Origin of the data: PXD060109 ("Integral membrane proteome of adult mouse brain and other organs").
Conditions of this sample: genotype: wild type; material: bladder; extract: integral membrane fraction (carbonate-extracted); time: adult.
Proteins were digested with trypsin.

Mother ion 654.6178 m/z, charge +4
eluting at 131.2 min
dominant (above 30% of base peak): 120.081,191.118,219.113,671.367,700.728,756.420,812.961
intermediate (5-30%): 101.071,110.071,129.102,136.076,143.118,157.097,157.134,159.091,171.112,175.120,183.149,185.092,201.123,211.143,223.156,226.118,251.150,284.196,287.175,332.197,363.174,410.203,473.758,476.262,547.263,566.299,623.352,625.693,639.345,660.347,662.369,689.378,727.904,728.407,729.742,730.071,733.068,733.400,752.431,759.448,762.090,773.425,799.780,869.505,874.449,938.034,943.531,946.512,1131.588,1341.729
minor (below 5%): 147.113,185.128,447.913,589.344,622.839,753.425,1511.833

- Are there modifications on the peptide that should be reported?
  Yes, as follows: carbamidomethylation on H17.

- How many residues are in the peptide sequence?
  A total of 23 residues.

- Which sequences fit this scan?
  1) FALPSPQHILGLPIGQH[Carbamidomethyl]IYLSTR - 90%

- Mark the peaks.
  - 101.071: imm(Q)
- 110.071: imm(H)
- 120.081: imm(F)
- 136.076: imm(Y)
- 143.118: LG-CO internal
- 157.097: PS-CO internal
- 157.134: AL-CO internal
- 171.112: LG internal
- 175.120: y_1
- 183.149: LP-CO internal
- 185.092: PS internal
- 185.128: AL internal
- 191.118: a_2
- 201.123: LS internal
- 211.143: LP internal
- 219.113: b_2
- 223.156: HI-CO internal
- 226.118: PQ internal
- 251.150: HI internal
- 284.196: ILG internal
- 332.197: b_3
- 410.203: PSPQ internal
- 447.913: y_11+++
- 473.758: y_7++
- 476.262: PQHI internal
- 547.263: PSPQH internal
- 566.299: y_9++
- 589.344: PQHIL internal
- 622.839: y_10++
- 625.693: y_16+++
- 639.345: y_5
- 660.347: PSPQHI internal
- 671.367: y_11++
- 700.728: y_18+++
- 727.904: y_12++
- 728.407: y_12++ M+1
- 729.742: y_19+++
- 730.071: y_19+++ M+1
- 752.431: y_6
- 756.420: y_13++
- 762.090: y_20+++
- 799.780: y_21+++
- 812.961: y_14++
- 869.505: y_15++
- 938.034: y_16++
- 946.512: y_7
- 1131.588: y_9
- 1341.729: y_11
- 1511.833: y_13

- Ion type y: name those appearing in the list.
  y1, y5, y6, y7, y9, y10, y11, y12, y13, y14, y15, y16, y18, y19, y20 and y21.